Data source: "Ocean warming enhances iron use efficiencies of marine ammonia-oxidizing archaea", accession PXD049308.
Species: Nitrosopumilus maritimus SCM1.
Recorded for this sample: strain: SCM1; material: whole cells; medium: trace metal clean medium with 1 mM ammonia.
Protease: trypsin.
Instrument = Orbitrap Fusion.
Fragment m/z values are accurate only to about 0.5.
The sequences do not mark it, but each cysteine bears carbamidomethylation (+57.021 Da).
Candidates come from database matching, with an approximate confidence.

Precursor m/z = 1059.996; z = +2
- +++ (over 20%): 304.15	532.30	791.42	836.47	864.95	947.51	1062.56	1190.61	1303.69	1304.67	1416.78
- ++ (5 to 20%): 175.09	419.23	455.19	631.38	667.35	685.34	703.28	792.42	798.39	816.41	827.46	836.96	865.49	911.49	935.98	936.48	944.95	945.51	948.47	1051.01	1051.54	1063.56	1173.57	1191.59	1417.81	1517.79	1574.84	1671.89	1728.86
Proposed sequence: TECGPGTILQDGVCVLDER, 99%
Calculated mass: 2117.9722 Da
Intensity explained: 91%
Cleavages seen: 16 of 18
Species: Nitrosopumilus maritimus
Observed mass: 2117.977 Da
Marked peaks:
mz,ion
175.09,y1
304.15,y2
419.23,y3
532.30,y4
631.38,y5
685.34,b7-H2O
703.28,b7
791.42,y6
792.42,y6 iso1
798.39,b8-H2O
816.41,b8
827.46,y15-H2O++
836.47,y15++
864.95,y16++
911.49,b9-H2O
935.98,y17-H2O++
944.95,y17++
947.51,y8
948.47,y8 iso1
1051.01,precursor-H2O++
1062.56,y9
1063.56,y9 iso1
1173.57,y10-NH3
1190.61,y10
1191.59,y10 iso1
1303.69,y11
1304.67,y11 iso1
1416.78,y12
1417.81,y12 iso1
1517.79,y13
1574.84,y14
1671.89,y15
1728.86,y16